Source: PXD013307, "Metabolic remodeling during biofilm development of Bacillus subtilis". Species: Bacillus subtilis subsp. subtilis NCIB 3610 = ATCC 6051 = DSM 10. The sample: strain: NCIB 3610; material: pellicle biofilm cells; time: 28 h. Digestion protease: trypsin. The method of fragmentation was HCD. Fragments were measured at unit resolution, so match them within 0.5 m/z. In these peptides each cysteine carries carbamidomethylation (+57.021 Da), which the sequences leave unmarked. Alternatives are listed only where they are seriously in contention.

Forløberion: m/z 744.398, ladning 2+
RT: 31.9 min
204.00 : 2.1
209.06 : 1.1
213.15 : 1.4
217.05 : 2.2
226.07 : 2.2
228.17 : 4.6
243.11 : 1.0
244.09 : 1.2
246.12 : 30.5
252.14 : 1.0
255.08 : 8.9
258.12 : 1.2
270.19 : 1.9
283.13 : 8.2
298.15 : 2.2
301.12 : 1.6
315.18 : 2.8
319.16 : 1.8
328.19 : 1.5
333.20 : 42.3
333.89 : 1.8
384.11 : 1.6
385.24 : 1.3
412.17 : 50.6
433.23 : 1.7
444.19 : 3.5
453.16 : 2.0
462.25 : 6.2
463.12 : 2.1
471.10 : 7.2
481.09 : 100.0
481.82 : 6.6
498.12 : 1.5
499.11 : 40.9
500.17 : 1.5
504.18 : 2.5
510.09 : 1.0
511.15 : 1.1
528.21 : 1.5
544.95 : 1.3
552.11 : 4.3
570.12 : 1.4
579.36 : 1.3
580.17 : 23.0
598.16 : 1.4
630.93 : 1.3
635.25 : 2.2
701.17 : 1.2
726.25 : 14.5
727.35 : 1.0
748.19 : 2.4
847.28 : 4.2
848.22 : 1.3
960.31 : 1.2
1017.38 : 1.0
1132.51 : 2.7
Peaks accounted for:
- 204.00: y2+
- 504.18: y5+
- 635.25: y6+
- 748.19: y7+
- 847.28: y8+
- 481.09: y9++
- 1132.51: y11+
- 228.17: b2+
- 471.10: b4+
- 453.16: b4-H2O+
- 848.22: y8+ 13C
Possible peptides:
1. LNKN(+0.98)GLVIMANDGK [very high, 99%]
PTMs: deamidation on N4
Molecular formula: C63H110N18O21S
Calculated monoisotopic mass: 1486.7814 Da
Cleavages seen: 9 of 13
Protein match: Petrobactin-binding protein YclQ (yclQ, P94421)
Neutral mass: 1486.781 Da
Order not fixed by the main ion series: L1-N2, A10-D12, G13-K14